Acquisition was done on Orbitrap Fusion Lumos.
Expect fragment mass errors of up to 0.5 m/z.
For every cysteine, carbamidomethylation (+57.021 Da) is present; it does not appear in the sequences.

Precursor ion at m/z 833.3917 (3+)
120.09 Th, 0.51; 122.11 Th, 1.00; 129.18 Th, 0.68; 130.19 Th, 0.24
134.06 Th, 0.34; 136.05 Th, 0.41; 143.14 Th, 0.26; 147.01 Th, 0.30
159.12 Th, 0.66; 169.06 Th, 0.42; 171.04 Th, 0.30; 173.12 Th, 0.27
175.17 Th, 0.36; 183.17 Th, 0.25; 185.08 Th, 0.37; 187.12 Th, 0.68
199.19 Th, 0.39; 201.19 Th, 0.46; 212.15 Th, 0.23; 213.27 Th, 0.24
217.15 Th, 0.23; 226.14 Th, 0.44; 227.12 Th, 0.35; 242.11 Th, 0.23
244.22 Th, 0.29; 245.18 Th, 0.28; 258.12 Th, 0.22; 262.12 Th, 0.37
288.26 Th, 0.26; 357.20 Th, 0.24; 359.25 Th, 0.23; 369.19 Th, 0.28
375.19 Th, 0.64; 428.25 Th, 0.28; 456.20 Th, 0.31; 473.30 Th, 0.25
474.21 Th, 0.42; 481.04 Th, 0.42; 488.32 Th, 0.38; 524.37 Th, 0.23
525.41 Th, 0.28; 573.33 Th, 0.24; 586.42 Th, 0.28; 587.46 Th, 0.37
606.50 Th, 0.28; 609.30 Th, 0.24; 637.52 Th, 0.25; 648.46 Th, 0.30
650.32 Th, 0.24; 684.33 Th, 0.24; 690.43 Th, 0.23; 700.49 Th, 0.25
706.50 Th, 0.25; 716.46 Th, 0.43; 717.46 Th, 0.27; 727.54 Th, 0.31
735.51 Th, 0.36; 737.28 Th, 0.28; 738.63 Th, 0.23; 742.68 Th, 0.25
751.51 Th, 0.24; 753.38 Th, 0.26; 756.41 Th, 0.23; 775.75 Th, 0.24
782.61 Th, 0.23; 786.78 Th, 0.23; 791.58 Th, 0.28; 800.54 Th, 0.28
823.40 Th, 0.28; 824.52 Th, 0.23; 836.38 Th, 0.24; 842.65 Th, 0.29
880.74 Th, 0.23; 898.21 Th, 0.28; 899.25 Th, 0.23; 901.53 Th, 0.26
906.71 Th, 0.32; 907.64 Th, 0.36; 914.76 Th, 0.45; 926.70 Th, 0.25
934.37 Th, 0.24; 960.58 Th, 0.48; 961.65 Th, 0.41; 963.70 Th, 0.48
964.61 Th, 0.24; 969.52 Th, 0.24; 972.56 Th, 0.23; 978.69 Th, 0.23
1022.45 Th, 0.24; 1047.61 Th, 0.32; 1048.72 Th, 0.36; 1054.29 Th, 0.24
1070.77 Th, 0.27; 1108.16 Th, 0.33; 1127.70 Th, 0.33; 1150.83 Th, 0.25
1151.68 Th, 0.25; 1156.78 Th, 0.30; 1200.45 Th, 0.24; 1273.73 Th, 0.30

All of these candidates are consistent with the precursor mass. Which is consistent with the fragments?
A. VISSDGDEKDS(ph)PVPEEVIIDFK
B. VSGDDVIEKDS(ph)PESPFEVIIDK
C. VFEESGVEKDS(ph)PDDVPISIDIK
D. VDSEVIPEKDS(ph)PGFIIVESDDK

VSGDDVIEKDS(ph)PESPFEVIIDK, labeled B. The b and y ion matches total 5 for A, 24 for B, 8 for C and 5 for D.

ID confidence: 98%
Annotated peaks:
120.09: imm F
129.18: y1-H2O
147.01: y1
159.12: a2
187.12: b2
226.14: b3-H2O
244.22: b3 or y2-H2O
262.12: y2
357.20: y3-H2O
359.25: b4
375.19: y3
456.20: b5-H2O
474.21: b5
488.32: y4
524.37: y9++
573.33: b6
587.46: y5
637.52: y11++
716.46: y6
717.46: y6 M+1
842.65: y14++
960.58: y8
963.70: y16++
1047.61: y9
1070.77: y18++
1127.70: b21-H3PO4++
1156.78: y20++
1273.73: y11